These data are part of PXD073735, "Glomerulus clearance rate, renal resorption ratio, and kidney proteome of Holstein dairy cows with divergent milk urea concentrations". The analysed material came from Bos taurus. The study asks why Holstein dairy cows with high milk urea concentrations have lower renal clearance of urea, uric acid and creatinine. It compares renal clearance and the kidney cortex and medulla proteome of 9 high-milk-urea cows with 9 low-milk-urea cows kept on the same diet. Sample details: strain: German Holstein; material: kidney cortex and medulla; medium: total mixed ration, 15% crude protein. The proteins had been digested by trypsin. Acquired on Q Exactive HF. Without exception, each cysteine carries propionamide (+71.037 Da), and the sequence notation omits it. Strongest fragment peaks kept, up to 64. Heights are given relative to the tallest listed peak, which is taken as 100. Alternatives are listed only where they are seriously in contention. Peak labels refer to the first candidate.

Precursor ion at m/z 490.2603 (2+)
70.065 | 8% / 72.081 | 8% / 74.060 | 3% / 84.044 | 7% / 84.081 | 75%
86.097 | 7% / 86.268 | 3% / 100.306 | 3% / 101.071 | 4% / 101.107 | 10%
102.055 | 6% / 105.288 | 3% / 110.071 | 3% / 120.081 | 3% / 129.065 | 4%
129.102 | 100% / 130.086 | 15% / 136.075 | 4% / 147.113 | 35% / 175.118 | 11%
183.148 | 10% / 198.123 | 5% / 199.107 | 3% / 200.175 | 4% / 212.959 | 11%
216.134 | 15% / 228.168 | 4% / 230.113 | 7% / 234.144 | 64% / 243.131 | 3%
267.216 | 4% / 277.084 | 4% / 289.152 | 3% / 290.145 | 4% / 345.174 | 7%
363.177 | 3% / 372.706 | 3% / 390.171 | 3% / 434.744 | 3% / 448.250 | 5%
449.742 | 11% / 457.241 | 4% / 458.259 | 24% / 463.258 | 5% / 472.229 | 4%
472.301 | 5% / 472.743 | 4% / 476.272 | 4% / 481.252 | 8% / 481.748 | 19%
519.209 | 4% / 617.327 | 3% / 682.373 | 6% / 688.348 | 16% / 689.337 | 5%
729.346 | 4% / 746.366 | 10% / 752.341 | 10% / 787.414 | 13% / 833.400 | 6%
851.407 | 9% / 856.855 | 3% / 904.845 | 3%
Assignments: {"72.081": "Imm-V", "84.044": "Imm-E-H2O", "84.081": "Imm-K-NH3", "86.097": "Imm-L/I", "101.107": "a1+", "102.055": "Imm-E", "129.102": "y1-H2O+", "130.086": "y1-NH3+", "147.113": "y1+", "200.175": "a2+", "216.134": "y2-H2O+", "228.168": "b2+", "234.144": "y2+", "243.131": "internal EL", "277.084": "internal M(+15.99)E", "345.174": "y3-H2O+", "458.259": "y4-H2O+", "476.272": "y4+", "481.252": "precursor-H2O++", "481.748": "precursor-NH3++", "519.209": "internal M(+15.99)ELE", "617.327": "b5+", "682.373": "b6-CH4SO+", "688.348": "y6-CH4SO+", "729.346": "b6-NH3+", "746.366": "b6+", "752.341": "y6+", "787.414": "y7-CH4SO+", "833.400": "b7+", "851.407": "y7+"}
Assignment: KVM(+15.99)ELESK
Estimated confidence: 99%
Matched intensity: 76% | From protein: Platelet-activating factor acetylhydrolase IB subunit beta (PAFAH1B1, P43033) | Location: 64-71 | Organism: Bos taurus | Residues the ladder does not order: M3-E4